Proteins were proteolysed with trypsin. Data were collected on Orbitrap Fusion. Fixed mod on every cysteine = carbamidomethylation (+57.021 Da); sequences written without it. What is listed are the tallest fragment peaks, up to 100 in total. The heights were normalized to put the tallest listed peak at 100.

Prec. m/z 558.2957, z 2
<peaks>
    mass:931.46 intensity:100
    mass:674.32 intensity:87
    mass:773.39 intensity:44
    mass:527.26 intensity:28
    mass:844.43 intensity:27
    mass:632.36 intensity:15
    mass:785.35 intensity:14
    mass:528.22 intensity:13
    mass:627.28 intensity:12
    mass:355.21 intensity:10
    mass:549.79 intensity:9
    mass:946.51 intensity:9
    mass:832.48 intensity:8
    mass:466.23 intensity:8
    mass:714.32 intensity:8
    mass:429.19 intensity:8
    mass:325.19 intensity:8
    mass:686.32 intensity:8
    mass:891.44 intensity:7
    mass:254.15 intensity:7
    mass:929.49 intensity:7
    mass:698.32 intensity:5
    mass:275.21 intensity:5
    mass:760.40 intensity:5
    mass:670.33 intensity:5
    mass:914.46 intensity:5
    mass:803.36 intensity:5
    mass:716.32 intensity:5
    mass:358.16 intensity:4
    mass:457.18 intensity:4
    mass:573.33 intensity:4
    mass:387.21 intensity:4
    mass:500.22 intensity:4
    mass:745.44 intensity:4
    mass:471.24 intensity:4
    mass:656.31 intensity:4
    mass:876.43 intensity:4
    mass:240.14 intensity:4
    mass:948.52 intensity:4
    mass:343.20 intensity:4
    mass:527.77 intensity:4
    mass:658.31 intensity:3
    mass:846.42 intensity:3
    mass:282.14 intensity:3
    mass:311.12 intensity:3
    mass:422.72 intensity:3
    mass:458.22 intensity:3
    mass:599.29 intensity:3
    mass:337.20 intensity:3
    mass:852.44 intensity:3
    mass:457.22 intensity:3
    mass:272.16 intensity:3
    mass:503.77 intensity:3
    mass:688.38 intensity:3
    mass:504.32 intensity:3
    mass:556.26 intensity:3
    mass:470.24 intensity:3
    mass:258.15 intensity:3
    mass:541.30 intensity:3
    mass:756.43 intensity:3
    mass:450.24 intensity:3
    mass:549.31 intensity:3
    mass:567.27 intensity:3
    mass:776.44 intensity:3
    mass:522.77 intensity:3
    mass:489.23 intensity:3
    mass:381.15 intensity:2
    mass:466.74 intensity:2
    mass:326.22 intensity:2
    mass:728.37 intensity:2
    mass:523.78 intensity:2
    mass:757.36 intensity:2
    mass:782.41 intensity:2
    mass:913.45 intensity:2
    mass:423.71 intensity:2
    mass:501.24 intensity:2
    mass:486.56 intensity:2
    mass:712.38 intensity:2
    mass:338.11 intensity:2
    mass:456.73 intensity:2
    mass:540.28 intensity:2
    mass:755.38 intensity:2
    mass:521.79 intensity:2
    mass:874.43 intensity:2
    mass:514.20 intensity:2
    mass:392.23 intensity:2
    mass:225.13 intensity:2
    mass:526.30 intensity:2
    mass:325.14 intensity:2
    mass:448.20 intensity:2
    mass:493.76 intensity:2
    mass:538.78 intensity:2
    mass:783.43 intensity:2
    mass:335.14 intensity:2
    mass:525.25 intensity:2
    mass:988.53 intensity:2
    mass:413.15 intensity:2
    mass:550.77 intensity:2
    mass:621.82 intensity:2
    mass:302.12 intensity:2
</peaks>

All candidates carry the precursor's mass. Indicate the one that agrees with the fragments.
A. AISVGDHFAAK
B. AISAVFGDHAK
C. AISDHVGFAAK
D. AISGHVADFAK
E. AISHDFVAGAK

Choice B (AISAVFGDHAK). The b and y ions that match come to 6 for A, 13 for B, 6 for C, 6 for D and 6 for E.

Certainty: confident, 99%
Peaks accounted for: 254.15 = b3-H2O | 258.15 = int. SAV | 272.16 = b3 | 325.19 = b4-H2O | 343.20 = b4 | 355.21 = y3 | 381.15 = int. GDHA | 387.21 = y7²⁺ | 422.72 = y8²⁺ | 457.18 = int. FGDH | 457.22 = y9-H2O²⁺ | 466.23 = y9²⁺ | 470.24 = y4 | 522.77 = y10²⁺ | 527.26 = y5 | 656.31 = y6-H2O | 674.32 = y6 | 755.38 = y7-H2O | 773.39 = y7 | 844.43 = y8 | 913.45 = y9-H2O | 931.46 = y9